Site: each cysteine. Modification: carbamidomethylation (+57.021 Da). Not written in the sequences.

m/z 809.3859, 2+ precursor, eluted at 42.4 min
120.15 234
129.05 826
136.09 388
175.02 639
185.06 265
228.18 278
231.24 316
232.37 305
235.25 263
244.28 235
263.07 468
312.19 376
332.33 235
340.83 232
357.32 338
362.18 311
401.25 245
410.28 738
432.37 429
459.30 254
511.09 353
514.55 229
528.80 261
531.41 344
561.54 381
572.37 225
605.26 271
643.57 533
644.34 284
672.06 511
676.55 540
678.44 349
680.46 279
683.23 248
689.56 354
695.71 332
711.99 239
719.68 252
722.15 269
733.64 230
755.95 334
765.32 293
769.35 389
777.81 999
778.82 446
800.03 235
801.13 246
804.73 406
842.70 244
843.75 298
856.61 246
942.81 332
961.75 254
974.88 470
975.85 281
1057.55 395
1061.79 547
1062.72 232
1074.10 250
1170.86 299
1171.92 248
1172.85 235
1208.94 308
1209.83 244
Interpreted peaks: 410.28 [b3], 1061.79 [y10], 676.55 [y6], 974.88 [y9], 263.07 [b2], 432.37 [y4], 804.73 [y7], 1057.55 [b9], 561.54 [y5], 678.44 [y12 2+], 531.41 [y10 2+], 942.81 [b8], 1208.94 [y11], 975.85 [y9 iso1], 605.26 [y11 2+], 235.25 [a2], 683.23 [b6-H2O], 1209.83 [y11 iso1], 120.15 [immonium F], 1062.72 [y10 iso1]
Proposed peptide: DFM[Oxidation]FSGLKDETVGR
Reliability: 0.99
Modifications: oxidation on M3; Elemental formula: C70H108N18O24S; Theoretical neutral mass: 1616.7505 Da

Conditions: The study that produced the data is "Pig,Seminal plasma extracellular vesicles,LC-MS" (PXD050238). In terms of species, the sample is from Sus scrofa domesticus. Experimental condition: strain: Yorkshire; material: seminal plasma extracellular vesicles; extract: ultracentrifugation-isolated vesicles, urea lysis, FASP trypsin digest. Enzyme: trypsin. MS/MS on Orbitrap Fusion, fragmentation by HCD. Fragment masses are of low resolution, good to about 0.5 m/z.